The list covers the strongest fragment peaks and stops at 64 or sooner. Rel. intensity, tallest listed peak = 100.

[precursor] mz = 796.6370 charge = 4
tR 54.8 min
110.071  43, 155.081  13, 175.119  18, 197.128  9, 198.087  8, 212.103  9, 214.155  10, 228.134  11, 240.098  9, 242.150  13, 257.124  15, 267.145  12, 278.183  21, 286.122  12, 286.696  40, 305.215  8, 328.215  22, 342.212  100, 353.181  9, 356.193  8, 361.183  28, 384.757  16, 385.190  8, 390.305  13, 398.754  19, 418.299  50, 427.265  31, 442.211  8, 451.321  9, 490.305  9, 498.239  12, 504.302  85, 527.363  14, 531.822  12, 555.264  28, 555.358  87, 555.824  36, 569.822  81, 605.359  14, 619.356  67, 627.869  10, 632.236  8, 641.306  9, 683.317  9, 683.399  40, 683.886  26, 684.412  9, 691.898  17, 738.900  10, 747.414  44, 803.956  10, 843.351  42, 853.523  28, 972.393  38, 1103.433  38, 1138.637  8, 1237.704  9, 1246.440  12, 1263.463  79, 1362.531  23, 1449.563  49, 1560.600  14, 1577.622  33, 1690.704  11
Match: [TMTpro]-IHQIGPGMVQQIQSVC[Carbamidomethyl]MEC[Carbamidomethyl]QGHGER
Reliability: 99%
Lower-ranked matches: none in contention
Modified residues: a TMTpro tag on the N-terminus, carbamidomethylation on C16 and carbamidomethylation on C19
Calculated monoisotopic mass: 3182.5167 Da
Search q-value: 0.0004
Protein: DnaJ homolog subfamily A member 1 (DNAJA1, P31689)
What each peak is:
imm H 110.07
int. GP 155.08
y1 175.12
int. GPG 212.10
int. QI-CO 214.16
int. VQ 228.13
int. QI 242.15
int. QQ 257.12
b2^2+ 278.18
int. PGM 286.12
tag ion 305.22
b3^2+ 342.21
int. VQQ 356.19
y3 361.18
int. PGMV 385.19
a1 390.31
b4^2+ 398.75
b1 418.30
b5^2+ 427.27
y4 498.24
b7^2+ 504.30
a2 527.36
y5 555.26
b2 555.36
b8^2+ 569.82
b9^2+ 619.36
y10^2+ 632.24
int. PGMVQQ 641.31
y6 683.32
b11-NH3^2+ 738.90
b11^2+ 747.41
b12^2+ 803.96
y7 843.35
b5 853.52
y8 972.39
y9 1103.43
b8 1138.64
b9 1237.70
y10-NH3 1246.44
y10 1263.46
y11 1362.53
y12 1449.56
y13-NH3 1560.60
y13 1577.62
y14 1690.70

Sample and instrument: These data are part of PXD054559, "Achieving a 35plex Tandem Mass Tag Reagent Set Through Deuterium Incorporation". The sample was obtained from Homo sapiens. Conditions of this sample: material: cells. Digestion protease: trypsin. Fragment ions were generated by HCD.